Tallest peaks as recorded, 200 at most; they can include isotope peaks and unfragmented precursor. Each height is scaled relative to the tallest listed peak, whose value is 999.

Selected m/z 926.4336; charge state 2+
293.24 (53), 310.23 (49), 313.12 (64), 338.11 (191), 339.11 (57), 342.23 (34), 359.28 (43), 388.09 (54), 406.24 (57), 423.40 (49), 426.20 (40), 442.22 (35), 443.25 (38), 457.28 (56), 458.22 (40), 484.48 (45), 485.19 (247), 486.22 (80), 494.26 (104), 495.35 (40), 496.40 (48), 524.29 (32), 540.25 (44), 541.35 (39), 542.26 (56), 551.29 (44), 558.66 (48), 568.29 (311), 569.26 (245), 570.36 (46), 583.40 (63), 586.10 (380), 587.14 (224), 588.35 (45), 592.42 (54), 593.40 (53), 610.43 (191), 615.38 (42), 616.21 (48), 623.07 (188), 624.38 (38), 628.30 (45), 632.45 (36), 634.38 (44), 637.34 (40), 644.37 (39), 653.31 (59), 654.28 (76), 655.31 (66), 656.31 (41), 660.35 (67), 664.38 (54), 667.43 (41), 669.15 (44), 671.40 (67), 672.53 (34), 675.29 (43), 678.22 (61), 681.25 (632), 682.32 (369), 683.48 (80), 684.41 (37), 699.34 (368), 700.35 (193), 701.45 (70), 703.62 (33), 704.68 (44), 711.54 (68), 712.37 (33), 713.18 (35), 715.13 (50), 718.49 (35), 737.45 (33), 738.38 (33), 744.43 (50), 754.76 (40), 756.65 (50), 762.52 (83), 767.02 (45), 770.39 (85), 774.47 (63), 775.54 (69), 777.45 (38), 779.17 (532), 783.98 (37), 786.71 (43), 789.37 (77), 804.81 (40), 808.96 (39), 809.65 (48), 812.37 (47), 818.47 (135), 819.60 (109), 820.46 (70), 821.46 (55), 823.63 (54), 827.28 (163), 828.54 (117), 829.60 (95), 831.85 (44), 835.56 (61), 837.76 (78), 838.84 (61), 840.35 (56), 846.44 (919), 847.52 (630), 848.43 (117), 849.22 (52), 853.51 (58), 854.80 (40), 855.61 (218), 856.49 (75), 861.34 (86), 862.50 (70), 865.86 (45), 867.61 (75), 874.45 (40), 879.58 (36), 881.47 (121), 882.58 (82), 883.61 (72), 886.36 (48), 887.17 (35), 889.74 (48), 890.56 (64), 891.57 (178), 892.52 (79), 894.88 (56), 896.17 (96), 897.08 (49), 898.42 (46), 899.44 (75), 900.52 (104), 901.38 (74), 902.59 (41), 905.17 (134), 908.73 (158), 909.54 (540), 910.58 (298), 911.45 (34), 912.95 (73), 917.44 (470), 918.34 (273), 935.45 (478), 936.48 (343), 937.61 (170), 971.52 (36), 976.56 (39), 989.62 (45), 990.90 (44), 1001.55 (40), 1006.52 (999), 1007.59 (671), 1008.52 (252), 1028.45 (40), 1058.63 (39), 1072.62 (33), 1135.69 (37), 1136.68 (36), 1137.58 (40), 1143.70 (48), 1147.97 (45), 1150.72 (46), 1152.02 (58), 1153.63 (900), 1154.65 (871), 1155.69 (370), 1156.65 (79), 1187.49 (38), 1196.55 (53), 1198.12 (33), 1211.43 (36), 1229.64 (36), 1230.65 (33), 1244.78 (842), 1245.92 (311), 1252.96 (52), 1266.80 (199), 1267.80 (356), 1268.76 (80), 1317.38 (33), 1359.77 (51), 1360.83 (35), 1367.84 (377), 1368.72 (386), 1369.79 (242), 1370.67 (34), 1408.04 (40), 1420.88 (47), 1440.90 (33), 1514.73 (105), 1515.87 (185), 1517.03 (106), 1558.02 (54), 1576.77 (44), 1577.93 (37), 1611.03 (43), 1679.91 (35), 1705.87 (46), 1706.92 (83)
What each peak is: 310.23 is a3 | 338.11 is b3 | 406.24 is y3-NH3 | 457.28 is a4 | 485.19 is b4 | 486.22 is b4 isotope | 494.26 is y4 | 495.35 is y4 isotope | 568.29 is b5-H2O | 681.25 is b6-H2O | 682.32 is b6-H2O isotope | 699.34 is b6 | 700.35 is b6 isotope | 737.45 is y6 | 818.47 is a7 | 828.54 is b7-H2O | 846.44 is b7 | 847.52 is b7 isotope | 899.44 is b8-H2O | 935.45 is y8 | 936.48 is y8 isotope | 1006.52 is y9 | 1007.59 is y9 isotope | 1153.63 is y10 | 1229.64 is b11 | 1230.65 is b11 isotope | 1266.80 is y11 | 1367.84 is y12 | 1368.72 is y12 isotope | 1514.73 is y13 | 1576.77 is b14 | 1577.93 is b14 isotope | 1705.87 is b15
Suggested sequence: (fo)-DGHFTLFAPTNEAFEK, probability 0.80 or none of these, probability 0.20

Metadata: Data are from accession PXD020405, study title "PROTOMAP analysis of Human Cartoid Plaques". The origin of the sample is Homo sapiens. Conditions of this sample: material: carotid atherosclerotic plaque tissue; clinical group: carotid atherosclerosis; method: SDS-PAGE in-gel tryptic digest, label-free LC-MS/MS; fraction: gel band 8. The digesting enzyme was trypsin. The spectra were recorded with CID fragmentation. Expect fragment mass errors of up to 0.5 m/z.